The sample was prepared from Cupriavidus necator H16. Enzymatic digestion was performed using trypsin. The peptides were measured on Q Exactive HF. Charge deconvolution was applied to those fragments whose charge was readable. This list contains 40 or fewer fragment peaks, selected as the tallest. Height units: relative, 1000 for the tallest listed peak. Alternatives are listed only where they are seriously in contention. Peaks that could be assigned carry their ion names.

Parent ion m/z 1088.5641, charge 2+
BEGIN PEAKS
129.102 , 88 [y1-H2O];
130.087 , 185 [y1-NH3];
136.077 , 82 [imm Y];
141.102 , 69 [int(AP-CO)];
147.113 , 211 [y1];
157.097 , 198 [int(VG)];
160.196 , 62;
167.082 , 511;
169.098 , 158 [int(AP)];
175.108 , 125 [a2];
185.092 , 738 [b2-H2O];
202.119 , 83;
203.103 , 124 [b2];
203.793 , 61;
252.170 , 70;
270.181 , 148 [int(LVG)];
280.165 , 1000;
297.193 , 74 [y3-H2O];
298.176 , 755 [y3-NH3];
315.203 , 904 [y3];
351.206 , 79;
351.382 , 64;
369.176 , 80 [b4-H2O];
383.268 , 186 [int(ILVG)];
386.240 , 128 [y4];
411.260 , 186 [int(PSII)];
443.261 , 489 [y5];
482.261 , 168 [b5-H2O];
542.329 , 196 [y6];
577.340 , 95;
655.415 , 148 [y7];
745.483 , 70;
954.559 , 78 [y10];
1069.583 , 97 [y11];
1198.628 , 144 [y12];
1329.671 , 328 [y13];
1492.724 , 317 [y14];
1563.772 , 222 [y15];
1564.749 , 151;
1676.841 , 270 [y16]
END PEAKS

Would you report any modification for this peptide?
No modification to report.

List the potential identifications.
TTPSIIAYMEDGEILVGAPAK
Confidence: secure
Next best: none

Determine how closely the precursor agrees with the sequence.
The m/z should be 1088.5639 in theory, so the error is +0.1 ppm.

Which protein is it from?
Chaperone protein DnaK (dnaK, Q0K757), residues 35 to 55.

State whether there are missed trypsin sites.
No missed cleavages.